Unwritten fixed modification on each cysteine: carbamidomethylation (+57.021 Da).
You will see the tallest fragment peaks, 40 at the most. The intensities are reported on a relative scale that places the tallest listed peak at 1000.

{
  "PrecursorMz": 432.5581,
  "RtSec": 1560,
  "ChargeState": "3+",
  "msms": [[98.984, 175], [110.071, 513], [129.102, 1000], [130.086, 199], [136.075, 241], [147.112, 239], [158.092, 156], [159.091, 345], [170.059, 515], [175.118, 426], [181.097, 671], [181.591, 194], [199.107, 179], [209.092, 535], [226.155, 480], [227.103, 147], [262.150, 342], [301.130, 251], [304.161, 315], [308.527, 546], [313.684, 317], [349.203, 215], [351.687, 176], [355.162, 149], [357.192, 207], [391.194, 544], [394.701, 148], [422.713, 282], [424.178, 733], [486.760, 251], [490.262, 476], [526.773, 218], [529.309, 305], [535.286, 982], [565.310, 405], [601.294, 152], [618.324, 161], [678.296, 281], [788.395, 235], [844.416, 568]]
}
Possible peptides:
  EPPKPEQVESR: 0.99
Chemical formula: C55H90N16O20
Calculated monoisotopic mass: 1294.6517 Da
Error: +0.6 ppm
Matched intensity: 47%
Taxon: Homo sapiens
Neutral mass: 1294.652 Da
Order taken from the database: E1-P2, P5-E6
Fragment assignments:
535.286	y9++
844.416	y7
391.194	y3
209.092	b2-H2O
226.155	int(PK)
490.262	y4
175.118	y1
262.150	y2
422.713	y7++
486.760	y8++
788.395	b7-H2O
526.773	y9-NH3++
357.192	y9+++
199.107	a2
618.324	y5
158.092	y1-NH3
601.294	y5-NH3
355.162	int(PEQ)
394.701	b7-H2O++
227.103	b2

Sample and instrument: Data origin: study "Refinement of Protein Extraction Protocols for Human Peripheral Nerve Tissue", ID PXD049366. The sample material stems from Homo sapiens. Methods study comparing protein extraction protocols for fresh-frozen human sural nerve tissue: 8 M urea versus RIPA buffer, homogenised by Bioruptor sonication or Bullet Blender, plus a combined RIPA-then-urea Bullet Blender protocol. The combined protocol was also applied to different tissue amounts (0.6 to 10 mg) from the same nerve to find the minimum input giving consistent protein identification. For digestion, trypsin was used. Spectra from Orbitrap Eclipse, fragmentation method HCD.